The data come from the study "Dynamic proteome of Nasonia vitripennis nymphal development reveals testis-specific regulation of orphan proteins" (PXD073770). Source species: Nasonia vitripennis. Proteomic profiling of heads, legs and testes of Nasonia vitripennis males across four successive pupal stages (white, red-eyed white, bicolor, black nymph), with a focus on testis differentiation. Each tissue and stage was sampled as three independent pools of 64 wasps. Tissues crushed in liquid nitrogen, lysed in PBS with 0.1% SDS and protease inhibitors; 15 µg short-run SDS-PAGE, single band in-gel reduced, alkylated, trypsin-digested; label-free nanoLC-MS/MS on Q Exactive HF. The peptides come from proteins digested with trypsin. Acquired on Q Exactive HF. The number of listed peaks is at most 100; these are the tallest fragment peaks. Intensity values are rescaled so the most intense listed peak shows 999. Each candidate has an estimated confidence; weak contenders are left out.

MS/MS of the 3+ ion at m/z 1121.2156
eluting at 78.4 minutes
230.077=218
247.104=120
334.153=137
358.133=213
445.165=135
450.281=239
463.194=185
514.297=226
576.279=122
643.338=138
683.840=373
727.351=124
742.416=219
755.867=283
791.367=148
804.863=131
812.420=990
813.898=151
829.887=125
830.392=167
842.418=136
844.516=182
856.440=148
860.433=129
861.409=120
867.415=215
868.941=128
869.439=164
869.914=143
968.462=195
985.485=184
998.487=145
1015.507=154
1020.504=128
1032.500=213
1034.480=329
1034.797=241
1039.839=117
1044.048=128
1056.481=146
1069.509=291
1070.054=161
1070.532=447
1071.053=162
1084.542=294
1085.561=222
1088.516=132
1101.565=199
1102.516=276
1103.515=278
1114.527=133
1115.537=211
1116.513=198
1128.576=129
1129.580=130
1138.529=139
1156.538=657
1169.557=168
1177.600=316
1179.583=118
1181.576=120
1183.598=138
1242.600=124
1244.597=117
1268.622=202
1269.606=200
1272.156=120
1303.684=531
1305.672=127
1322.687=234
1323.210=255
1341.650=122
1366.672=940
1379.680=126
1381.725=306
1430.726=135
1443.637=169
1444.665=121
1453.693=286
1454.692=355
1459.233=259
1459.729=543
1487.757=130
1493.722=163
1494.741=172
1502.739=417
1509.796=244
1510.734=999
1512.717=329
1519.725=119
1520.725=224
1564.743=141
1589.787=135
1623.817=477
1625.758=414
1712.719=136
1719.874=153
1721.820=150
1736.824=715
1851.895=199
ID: DNQSGSETTQIDHLVIIGSPISTTNMGDFKR [0.99]
Mods: none
Chemical formula: C141H229N41O52S
Calculated mass: 3360.6256 Da
Precursor mass error: -0.2 ppm
Matched intensity: 48%
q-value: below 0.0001
Taxon: Nasonia vitripennis
Neutral mass: 3360.625 Da
Order not shown by the fragments: D1-N2, S6-E7, T9-V15, N25-D28, F29-R31
Assignments: [(450.28, "y3"), (867.42, "y7"), (968.46, "y8"), (1069.51, "y9"), (1156.54, "y10"), (1269.61, "y11"), (1366.67, "y12"), (683.84, "y12^2+"), (1453.69, "y13"), (727.35, "y13^2+"), (1510.73, "y14"), (755.87, "y14^2+"), (1623.82, "y15"), (812.42, "y15^2+"), (868.94, "y16^2+"), (1272.16, "y23^2+"), (1322.69, "y24^2+"), (1430.73, "y26^2+"), (1459.23, "y27^2+"), (1502.74, "y28^2+"), (230.08, "b2"), (358.13, "b3"), (445.17, "b4"), (1625.76, "b15"), (869.91, "b16^2+"), (1851.90, "b17"), (998.49, "b19^2+"), (1138.53, "y10-18"), (1493.72, "y14-17"), (1719.87, "y16-17"), (860.43, "y16-17^2+"), (804.86, "b15-17^2+"), (1721.82, "b16-17"), (861.41, "b16-17^2+"), (1115.54, "prec-17^3+"), (869.44, "y16^2+ M+1"), (1454.69, "y13 M+1"), (1459.73, "y27^2+ M+1")]